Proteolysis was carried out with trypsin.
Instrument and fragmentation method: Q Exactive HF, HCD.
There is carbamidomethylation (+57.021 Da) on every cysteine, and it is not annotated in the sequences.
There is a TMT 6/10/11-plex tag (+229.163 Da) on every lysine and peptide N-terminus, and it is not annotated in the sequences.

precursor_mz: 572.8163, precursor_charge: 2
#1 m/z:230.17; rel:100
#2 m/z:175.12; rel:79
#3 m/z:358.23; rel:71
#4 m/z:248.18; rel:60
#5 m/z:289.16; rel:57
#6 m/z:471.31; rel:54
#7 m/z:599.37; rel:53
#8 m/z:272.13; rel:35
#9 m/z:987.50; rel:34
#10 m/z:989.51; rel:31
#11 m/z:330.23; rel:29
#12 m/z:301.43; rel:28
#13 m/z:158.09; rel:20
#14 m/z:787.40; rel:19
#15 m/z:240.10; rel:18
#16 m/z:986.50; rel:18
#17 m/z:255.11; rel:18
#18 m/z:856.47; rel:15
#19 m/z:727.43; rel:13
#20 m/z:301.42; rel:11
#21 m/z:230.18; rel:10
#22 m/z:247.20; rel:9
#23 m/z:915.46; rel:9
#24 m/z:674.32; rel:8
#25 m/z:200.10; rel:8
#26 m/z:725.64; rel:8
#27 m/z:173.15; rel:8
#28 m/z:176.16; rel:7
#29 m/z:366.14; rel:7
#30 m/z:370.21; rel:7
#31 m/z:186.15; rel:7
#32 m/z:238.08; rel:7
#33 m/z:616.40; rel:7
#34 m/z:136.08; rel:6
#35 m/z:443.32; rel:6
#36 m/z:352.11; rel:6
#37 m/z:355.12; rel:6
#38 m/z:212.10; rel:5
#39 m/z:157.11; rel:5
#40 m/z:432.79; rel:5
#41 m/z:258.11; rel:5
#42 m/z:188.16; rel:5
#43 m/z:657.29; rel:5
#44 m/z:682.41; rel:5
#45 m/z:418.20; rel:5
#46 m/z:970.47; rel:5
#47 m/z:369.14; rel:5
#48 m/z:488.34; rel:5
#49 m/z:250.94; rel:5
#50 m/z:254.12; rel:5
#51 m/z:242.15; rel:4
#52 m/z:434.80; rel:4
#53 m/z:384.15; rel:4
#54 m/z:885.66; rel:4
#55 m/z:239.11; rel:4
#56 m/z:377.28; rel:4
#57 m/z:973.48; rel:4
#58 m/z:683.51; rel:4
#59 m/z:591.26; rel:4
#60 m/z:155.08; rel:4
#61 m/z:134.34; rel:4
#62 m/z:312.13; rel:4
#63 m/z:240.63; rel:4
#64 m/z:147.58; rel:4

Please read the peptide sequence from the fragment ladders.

Precursor (2+) at m/z 572.8163: neutral mass 1143.618 Da.

Here is the y series, read from the C-terminus and starting from water plus a proton (19.018):
y1 175.12: +156.10 = R
y2 289.16: +114.04 = N
y3 418.20: +129.04 = E
y5 674.32: +256.12 = perhaps Q + Q
y6 787.40: +113.08 = L/I
Last y -> MH+ (whole peptide): 357.23 = Q with the terminal +229.16

b series from the N-terminal end, starting value H+ (1.007):
b1 358.23: +357.22 = Q with the terminal +229.16
b2 471.31: +113.08 = L/I
b3 599.37: +128.06 = Q
b4 727.43: +128.06 = Q
b5 856.47: +129.04 = E
Difference between MH+ less water and the last b ion: 270.14 = a gap that fits N + R (order open)

Calculated mass 1143.620 Da; matched peptide QLQQENR. The masses do not tell L from I, so that choice is not read from the ladders.

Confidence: 0.99
Ion assignments:
- 230.17: intact tag
- 175.12: y1
- 358.23: b1
- 289.16: y2
- 471.31: b2
- 599.37: b3
- 272.13: y2-NH3
- 330.23: a1
- 158.09: y1-NH3
- 787.40: y6
- 240.10: int QE-H2O
- 856.47: b5
- 727.43: b4
- 674.32: y5
- 370.21: int LQQ
- 443.32: a2
- 157.11: y1-H2O
- 258.11: int QE
- 657.29: y5-NH3
- 418.20: y3
- 242.15: int LQ